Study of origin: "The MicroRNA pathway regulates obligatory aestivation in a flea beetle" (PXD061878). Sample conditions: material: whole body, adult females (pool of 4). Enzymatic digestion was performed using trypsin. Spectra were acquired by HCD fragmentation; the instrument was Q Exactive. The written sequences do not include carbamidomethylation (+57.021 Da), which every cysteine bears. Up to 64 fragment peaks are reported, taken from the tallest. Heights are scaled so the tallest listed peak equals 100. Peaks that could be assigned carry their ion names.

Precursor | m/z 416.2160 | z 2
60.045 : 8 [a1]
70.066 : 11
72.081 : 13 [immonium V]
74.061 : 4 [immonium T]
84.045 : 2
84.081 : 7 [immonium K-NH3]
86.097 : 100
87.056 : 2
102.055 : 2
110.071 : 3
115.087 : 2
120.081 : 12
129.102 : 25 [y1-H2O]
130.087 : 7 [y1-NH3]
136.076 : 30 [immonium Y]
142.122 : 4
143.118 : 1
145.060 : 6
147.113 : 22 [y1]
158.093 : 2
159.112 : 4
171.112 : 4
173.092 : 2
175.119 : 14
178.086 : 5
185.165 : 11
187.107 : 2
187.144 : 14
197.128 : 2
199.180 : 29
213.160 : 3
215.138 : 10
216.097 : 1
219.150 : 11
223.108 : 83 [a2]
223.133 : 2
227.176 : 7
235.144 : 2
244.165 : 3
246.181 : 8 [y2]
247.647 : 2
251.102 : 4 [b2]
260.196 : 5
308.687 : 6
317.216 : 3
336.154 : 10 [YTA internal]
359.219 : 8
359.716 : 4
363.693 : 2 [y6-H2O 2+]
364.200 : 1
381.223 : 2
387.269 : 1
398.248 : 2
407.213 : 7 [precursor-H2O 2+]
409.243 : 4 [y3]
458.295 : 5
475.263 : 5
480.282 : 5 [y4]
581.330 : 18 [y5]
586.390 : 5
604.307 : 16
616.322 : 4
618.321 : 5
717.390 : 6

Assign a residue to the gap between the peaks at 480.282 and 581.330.
A residue mass of 101.048, that of threonine (T), matches the observed gap of 101.048.

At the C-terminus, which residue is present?
Lysine, K.

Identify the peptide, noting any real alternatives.
SYTAYVK, confident, 98%